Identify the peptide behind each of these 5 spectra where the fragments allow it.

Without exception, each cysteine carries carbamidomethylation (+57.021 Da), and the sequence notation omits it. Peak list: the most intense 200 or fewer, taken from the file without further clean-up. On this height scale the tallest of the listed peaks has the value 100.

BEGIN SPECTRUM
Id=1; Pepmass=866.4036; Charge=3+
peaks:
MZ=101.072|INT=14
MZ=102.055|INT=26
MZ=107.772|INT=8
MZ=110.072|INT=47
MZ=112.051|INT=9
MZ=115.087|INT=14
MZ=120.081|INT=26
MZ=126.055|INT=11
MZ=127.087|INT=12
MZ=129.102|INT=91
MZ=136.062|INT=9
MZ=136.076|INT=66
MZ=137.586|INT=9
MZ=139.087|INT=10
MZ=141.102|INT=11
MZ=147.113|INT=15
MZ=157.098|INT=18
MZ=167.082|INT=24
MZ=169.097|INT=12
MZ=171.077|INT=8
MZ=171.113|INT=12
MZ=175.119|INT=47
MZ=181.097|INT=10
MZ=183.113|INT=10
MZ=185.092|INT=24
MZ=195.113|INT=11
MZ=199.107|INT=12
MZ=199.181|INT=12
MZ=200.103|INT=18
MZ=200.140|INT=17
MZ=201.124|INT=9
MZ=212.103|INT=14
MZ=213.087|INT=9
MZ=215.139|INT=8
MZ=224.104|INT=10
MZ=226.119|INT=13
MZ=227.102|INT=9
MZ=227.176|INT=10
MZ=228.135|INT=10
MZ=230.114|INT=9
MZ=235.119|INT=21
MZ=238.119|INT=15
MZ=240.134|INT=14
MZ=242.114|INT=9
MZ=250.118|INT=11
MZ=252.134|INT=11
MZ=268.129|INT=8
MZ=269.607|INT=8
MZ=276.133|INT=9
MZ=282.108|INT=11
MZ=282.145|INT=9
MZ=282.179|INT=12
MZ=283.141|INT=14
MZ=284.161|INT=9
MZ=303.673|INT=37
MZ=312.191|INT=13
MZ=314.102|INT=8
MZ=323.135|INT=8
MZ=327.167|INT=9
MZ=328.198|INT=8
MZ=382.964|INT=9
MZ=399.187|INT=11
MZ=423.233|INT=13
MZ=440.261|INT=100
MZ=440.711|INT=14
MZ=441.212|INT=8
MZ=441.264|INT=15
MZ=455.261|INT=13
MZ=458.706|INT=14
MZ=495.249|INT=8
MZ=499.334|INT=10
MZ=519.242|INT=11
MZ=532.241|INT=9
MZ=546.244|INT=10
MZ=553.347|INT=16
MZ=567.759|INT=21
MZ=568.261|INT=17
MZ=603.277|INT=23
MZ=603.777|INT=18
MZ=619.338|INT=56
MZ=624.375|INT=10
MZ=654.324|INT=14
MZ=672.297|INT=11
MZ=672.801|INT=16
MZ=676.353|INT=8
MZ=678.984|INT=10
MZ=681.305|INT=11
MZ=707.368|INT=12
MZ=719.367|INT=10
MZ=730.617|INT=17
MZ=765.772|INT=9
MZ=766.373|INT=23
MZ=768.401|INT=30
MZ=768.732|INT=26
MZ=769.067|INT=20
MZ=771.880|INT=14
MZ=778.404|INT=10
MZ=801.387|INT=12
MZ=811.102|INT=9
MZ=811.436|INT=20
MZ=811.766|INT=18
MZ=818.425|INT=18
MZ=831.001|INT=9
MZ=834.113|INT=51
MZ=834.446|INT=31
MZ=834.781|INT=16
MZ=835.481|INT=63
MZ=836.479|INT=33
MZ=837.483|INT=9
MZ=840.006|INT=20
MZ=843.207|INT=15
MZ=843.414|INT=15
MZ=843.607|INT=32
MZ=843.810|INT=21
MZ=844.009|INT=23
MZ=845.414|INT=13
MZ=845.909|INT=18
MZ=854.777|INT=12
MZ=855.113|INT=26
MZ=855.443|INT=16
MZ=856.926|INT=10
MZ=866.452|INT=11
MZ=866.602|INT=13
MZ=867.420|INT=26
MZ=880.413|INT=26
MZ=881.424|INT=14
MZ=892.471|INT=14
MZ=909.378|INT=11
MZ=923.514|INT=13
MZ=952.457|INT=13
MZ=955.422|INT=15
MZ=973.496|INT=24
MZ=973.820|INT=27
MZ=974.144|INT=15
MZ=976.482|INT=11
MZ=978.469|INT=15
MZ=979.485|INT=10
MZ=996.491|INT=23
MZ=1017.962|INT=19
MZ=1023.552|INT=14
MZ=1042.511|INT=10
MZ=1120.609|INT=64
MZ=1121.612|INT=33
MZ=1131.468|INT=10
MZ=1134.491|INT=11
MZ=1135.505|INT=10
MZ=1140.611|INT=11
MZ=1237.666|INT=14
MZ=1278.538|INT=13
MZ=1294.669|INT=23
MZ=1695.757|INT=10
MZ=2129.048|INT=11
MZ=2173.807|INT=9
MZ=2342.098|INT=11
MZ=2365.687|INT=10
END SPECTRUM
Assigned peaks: no assignments
Ranked matches: no peptide assigned

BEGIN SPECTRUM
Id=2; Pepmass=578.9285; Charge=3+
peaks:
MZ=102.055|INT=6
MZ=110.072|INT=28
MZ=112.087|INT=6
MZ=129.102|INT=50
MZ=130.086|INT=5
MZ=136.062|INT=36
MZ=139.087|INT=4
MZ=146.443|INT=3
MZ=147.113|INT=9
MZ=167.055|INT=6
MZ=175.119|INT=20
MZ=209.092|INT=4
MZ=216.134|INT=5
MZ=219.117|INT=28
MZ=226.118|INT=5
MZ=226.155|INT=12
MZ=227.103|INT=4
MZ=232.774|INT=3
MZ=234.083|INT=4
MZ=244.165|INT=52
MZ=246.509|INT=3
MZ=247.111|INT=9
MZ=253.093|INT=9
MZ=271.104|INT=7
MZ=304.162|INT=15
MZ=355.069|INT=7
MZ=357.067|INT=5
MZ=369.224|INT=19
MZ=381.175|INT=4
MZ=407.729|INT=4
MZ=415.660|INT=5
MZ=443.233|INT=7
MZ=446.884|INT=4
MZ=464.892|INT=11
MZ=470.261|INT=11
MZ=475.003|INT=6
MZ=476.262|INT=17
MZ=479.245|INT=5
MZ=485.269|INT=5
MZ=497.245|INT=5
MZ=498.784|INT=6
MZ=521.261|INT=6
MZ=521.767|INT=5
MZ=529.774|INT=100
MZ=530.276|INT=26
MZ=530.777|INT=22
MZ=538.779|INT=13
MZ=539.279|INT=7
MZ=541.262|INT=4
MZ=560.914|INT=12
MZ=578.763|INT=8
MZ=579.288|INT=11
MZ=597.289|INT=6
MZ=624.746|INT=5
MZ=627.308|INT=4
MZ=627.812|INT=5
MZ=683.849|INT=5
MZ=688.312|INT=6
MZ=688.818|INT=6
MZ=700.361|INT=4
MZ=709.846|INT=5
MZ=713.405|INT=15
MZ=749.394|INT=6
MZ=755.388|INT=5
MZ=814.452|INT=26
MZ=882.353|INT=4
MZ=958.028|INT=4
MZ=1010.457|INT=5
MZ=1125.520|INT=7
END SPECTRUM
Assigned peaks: no assignments
Ranked matches: unassigned

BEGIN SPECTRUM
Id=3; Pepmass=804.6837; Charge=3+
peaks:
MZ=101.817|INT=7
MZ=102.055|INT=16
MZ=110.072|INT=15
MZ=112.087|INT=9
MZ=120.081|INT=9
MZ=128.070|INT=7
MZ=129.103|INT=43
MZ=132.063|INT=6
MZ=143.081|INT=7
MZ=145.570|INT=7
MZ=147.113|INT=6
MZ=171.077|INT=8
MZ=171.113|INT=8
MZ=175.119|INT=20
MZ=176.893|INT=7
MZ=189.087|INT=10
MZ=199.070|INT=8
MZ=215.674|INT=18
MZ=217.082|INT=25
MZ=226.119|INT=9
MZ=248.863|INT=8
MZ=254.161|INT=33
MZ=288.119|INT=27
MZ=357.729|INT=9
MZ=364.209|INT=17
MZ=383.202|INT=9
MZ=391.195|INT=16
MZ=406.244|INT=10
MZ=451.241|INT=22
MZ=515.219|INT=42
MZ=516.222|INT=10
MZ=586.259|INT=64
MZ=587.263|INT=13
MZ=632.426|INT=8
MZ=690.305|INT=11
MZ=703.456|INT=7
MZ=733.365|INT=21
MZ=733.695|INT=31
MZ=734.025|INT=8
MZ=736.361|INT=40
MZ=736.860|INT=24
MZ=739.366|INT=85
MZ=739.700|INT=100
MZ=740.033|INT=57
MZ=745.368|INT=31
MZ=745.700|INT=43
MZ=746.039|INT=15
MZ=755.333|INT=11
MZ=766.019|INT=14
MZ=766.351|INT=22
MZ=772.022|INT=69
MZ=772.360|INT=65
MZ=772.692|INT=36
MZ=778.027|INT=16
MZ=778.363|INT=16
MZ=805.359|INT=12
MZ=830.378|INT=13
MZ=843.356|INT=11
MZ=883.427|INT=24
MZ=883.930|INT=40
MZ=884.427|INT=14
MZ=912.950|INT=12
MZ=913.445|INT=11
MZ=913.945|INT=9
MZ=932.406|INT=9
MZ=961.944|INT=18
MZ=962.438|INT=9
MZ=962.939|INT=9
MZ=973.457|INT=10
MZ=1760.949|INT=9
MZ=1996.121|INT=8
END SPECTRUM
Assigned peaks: no assignments
Ranked matches: no peptide assigned

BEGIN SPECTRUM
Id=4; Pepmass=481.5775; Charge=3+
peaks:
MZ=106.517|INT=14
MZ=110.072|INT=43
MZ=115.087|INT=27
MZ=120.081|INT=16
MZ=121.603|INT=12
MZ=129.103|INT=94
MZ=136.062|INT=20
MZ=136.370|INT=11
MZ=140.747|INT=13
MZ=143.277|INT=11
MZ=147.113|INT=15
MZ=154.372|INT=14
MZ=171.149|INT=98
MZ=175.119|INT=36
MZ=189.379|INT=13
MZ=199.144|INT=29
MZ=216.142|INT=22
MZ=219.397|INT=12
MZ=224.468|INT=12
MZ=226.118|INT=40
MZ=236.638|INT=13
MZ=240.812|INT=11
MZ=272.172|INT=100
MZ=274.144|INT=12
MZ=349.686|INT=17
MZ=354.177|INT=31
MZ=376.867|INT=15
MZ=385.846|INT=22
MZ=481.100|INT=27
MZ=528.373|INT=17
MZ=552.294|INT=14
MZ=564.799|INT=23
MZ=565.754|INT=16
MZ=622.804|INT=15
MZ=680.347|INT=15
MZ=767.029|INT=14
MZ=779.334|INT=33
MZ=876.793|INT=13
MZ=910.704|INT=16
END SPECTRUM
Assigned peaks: no assignments
Ranked matches: no peptide assigned

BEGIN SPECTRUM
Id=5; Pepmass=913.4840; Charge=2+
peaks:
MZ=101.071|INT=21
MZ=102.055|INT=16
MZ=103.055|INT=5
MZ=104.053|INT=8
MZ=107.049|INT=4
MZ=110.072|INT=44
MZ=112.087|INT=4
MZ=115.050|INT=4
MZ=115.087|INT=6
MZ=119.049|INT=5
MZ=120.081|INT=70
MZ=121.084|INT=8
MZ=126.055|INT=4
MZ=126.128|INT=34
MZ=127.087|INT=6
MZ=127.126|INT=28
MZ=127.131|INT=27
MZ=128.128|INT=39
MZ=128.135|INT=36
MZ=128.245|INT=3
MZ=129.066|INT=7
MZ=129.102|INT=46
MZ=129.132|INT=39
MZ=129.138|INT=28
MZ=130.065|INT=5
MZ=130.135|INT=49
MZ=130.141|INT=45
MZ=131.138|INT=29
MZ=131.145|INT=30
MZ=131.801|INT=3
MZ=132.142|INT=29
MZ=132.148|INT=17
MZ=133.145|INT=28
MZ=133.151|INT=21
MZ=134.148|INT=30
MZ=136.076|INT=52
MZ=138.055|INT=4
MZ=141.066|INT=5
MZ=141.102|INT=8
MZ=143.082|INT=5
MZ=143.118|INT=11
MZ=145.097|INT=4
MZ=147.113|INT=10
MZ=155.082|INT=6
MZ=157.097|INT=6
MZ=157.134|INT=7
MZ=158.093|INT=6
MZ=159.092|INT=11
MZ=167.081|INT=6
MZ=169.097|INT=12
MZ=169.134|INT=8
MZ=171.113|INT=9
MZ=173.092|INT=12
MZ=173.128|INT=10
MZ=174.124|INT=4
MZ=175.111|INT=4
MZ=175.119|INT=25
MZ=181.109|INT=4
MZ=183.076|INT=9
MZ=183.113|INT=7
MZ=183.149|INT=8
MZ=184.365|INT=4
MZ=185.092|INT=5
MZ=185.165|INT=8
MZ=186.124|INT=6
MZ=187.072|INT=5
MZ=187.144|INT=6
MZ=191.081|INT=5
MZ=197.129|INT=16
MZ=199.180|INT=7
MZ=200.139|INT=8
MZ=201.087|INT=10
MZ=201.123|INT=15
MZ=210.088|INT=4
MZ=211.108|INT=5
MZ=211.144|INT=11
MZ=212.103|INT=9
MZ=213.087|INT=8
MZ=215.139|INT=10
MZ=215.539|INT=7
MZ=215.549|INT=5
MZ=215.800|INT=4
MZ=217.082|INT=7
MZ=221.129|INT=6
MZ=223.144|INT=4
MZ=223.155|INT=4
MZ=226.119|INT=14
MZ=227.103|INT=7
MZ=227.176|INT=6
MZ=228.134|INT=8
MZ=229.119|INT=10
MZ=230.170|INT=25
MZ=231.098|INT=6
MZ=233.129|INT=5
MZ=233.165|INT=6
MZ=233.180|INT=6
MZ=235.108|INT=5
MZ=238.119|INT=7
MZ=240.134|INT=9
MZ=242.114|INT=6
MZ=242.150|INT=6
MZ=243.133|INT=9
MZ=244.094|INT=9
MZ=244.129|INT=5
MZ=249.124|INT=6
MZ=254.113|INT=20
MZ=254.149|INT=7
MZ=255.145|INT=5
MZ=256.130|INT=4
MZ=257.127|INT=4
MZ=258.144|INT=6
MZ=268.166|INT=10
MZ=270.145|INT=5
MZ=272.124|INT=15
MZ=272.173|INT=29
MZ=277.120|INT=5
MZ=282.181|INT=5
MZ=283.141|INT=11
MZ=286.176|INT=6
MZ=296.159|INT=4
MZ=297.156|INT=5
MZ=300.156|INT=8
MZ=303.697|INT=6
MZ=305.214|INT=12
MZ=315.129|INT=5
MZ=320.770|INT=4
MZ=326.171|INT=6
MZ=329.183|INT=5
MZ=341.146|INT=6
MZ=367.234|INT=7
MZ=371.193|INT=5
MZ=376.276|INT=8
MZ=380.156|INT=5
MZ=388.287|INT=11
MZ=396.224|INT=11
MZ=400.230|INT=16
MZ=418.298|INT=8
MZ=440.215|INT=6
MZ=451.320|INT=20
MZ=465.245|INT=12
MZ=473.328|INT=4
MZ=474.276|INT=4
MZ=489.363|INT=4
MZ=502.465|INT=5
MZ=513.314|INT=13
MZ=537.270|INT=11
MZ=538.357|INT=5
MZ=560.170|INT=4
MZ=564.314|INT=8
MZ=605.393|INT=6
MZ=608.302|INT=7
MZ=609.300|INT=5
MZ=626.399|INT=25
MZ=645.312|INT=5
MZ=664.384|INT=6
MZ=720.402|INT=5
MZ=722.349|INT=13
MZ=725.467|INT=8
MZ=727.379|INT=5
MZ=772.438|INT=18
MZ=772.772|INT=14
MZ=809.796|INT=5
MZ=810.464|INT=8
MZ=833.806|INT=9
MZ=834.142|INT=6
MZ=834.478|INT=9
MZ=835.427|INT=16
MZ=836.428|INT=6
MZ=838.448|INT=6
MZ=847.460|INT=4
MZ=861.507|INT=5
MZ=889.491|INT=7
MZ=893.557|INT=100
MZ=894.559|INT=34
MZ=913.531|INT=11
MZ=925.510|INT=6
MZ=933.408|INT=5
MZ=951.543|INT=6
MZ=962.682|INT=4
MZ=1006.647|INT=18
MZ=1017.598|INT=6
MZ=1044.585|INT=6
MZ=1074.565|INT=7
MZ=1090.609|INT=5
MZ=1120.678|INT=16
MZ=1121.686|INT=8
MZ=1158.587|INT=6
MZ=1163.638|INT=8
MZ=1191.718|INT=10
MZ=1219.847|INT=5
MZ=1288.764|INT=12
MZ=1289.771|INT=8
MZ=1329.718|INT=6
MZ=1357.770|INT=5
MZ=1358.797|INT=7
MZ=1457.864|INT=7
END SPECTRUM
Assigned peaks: 101.071 [immonium Q]; 112.087 [immonium R-NH3]; 158.093 [y1-NH3]; 173.092 [a2]; 175.119 [y1]; 183.076 [b2-H2O]; 201.087 [b2]; 240.134 [internal SAV-H2O]; 244.129 [a3]; 254.113 [b3-H2O]; 255.145 [y2-NH3]; 258.144 [internal SAV]; 268.166 [internal PAV]; 272.124 [b3]; 272.173 [y2]; 282.181 [internal LPA]; 283.141 [internal PAN]; 371.193 [b4]; 396.224 [internal PANL]; 400.230 [y3]; 440.215 [b5-H3PO4]; 513.314 [y4]; 537.270 [b6-H3PO4]; 564.314 [internal PANLPA]; 608.302 [b7-H3PO4]; 609.300 [b7-H3PO4 isotope]; 626.399 [y5]; 722.349 [b8-H3PO4]; 725.467 [y6]; 835.427 [b9-H3PO4]; 836.428 [b9-H3PO4 isotope]; 893.557 [y8]; 894.559 [y8 isotope]; 933.408 [b9]; 1006.647 [y9]; 1120.678 [y10]; 1121.686 [y10 isotope]; 1191.718 [y11]; 1288.764 [y12]; 1289.771 [y12 isotope]
Ranked matches:
- (ac)-ASAVS(ph)PANLPAVLLQPR (0.99)

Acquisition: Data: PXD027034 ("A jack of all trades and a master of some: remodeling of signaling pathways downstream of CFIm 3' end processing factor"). The biological material was derived from Homo sapiens. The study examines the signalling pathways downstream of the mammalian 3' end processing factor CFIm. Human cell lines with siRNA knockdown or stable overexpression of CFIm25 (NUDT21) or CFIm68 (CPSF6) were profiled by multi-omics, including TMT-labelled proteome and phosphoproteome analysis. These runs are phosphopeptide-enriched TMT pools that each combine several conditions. Spectra were acquired on Q Exactive HF.